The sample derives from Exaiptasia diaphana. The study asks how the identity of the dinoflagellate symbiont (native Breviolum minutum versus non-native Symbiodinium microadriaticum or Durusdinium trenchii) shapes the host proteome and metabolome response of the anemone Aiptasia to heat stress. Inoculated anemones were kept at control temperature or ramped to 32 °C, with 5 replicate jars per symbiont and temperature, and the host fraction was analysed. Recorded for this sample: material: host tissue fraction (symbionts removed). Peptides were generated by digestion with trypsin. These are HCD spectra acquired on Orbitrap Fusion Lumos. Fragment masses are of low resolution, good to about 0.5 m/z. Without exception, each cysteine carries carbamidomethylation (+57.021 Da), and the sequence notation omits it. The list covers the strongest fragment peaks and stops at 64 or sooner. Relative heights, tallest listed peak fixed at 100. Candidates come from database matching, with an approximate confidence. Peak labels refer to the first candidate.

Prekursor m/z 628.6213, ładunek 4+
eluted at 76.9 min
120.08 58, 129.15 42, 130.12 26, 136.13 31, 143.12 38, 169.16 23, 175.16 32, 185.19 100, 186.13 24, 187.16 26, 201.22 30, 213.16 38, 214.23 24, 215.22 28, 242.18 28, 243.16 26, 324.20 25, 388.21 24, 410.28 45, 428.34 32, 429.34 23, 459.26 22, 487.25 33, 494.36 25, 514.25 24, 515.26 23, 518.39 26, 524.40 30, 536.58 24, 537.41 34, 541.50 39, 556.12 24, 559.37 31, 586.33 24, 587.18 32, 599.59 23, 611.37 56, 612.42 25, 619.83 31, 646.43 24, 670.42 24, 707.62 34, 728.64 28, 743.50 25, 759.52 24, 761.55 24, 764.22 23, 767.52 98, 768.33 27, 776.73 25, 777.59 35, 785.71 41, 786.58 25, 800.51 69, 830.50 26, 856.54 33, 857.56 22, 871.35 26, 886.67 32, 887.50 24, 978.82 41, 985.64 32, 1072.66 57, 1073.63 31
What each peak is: {"y3 +LKK": 388.21, "y6 +NQL": 743.50, "y7 +L": 856.54, "y8 +E": 985.64, "y9 +S": 1072.66, "y10^2 +V": 586.33, "y12^2 +LE": 707.62, "y15^2 +LTI": 871.35, "y17^2 +SK": 978.82, "y20^3 +DDI": 767.52, "y21^3 +V": 800.51, "b2 +IV": 213.16, "y1-18": 129.15, "y5-18": 611.37, "a2": 185.19, "y13^2 or b14^2": 764.22, "y7 13C": 857.56, "y9 13C": 1073.63}
Peptide: IVDDISKLTILEVSELNQLLKK [0.99]
Modified residues: none
Monoisotopic mass: 2510.4571 Da
Precursor mass error: -0.4 ppm
Backbone bonds with an ion: 11 of 21
Residues whose order the peaks leave open: D3-I5, S6-K7, L8-I10, L11-E12, N17-L19, L20-K22